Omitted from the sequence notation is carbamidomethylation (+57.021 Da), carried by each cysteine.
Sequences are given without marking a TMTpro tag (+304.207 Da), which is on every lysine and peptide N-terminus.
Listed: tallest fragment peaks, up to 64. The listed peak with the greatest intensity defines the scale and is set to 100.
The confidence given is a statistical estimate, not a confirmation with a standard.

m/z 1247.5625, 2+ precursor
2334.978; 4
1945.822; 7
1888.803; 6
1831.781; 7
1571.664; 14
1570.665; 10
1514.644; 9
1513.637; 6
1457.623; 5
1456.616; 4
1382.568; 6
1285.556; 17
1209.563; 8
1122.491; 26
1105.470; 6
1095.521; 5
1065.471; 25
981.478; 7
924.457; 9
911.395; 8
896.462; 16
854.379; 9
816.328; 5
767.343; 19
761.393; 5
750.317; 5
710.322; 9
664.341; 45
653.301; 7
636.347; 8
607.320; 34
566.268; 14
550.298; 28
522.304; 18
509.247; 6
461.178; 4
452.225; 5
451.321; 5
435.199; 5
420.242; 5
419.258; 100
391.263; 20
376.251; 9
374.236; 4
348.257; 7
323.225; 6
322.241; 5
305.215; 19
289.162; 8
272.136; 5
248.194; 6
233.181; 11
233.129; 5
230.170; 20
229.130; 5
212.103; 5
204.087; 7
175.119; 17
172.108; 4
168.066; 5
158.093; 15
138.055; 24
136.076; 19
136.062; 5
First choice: NMGGPYGGGNYGPGGSGGSGGYGGR
Conf.: 0.99
Elemental formula: C98[13C]7H153N31[15N]2O36S; Theoretical neutral mass: 2493.1052 Da; Precursor mass error: +2.1 ppm; Backbone bonds with an ion: 22 of 24; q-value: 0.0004; Protein's organism: Mus musculus; Measured neutral mass: 2493.110 Da; Order not shown by the fragments: P13-G14
Marked peaks: 136.08 is imm(Y), 158.09 is y1-NH3, 175.12 is y1, 212.10 is int GGP, 272.14 is y3-NH3, 289.16 is y3, 305.22 is tag ion, 391.26 is a1, 419.26 is b1, 435.20 is y4-NH3, 452.23 is y4, 509.25 is y5, 522.30 is a2, 550.30 is b2, 566.27 is y6, 607.32 is b3, 636.35 is a4, 653.30 is y7, 664.34 is b4, 710.32 is y8, 750.32 is y9-NH3, 761.39 is b5, 767.34 is y9, 854.38 is y10, 896.46 is a6, 911.40 is y11, 924.46 is b6, 981.48 is b7, 1065.47 is y13, 1095.52 is b9, 1105.47 is y14-NH3, 1122.49 is y14, 1209.56 is b10, 1285.56 is y15, 1382.57 is y16-NH3, 1456.62 is y17, 1457.62 is y17 13C, 1513.64 is y18, 1514.64 is y18 13C, 1570.67 is y19, 1571.66 is y19 13C

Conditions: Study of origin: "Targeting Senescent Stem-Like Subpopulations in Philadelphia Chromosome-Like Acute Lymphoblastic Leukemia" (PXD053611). The sample was obtained from Mus musculus. Experimental condition: run type: fraction series; material: leukemia cells from xenograft; health: CRLF2-rearranged Ph-like B-cell acute lymphoblastic leukemia; treatment: ruxolitinib in vivo; extract: TiO2 phosphopeptide enrichment; mixed channels: ruxolitinib 0, 3, 7, 28, 56 days in two xenograft models; fraction: 17. Protein cleavage by trypsin. MS/MS on Q Exactive HF, fragmentation by HCD.